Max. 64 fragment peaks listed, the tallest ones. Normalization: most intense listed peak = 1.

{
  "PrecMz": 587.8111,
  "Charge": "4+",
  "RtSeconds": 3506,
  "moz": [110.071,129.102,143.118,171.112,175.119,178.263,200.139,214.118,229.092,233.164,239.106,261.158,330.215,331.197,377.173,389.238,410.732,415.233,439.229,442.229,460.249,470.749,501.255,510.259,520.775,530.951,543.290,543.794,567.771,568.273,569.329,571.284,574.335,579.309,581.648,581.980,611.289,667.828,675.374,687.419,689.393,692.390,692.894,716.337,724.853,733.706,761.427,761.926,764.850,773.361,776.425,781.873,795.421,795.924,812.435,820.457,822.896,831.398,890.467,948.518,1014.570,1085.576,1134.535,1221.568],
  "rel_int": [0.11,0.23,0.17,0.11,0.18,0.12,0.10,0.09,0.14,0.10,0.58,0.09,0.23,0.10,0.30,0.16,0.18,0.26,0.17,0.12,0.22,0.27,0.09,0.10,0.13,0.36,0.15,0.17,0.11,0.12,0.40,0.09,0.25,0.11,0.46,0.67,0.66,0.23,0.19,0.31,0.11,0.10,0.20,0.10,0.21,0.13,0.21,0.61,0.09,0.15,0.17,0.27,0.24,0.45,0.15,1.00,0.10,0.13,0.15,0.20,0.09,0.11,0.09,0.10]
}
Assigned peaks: 331.197 is y3, 689.393 is y6, 776.425 is y7, 890.467 is y8, 510.259 is y9²⁺, 1134.535 is y10, 567.771 is y10²⁺, 1221.568 is y11, 611.289 is y11²⁺, 667.828 is y12²⁺, 724.853 is y13²⁺, 781.873 is y14²⁺, 261.158 is b2, 574.335 is b5, 687.419 is b6, 1014.570 is b9, 129.102 is y1-H2O, 501.255 is y9-H2O²⁺, 716.337 is y13-NH3²⁺, 773.361 is y14-NH3²⁺, 822.896 is y15-NH3²⁺, 233.164 is a2, 568.273 is y10²⁺ isotope
Suggested sequence: LFKNAIVNNLSDENSTTRPSK 0.99
Calculated mass: 2347.2132 Da
Cleavages seen: 13 of 20
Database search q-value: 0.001
From protein: Shugoshin (SGO1, Q08490)
Protein's organism: Saccharomyces cerevisiae
Precursor neutral mass: 2347.215 Da

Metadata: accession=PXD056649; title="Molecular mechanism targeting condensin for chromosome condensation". The sample material stems from Saccharomyces cerevisiae. Purified proteins crosslinked with BS3 (or EDC/NHS), resolved by SDS-PAGE, bands reduced, alkylated, digested with GluC plus trypsin or trypsin only; EASY-Spray 50 cm C18 nanoLC, Orbitrap Fusion Lumos, high/high MS and MS2 in Orbitrap. Sample details: material: recombinant Sgo1 (350-590) with Ycg1 (6-932, delta 499-555)-Brn1 (384-529); treatment: BS3 crosslinking; extract: gel band, trypsin digest. Digestion of the proteins employed trypsin. Measurements were performed with Orbitrap Fusion Lumos as the instrument.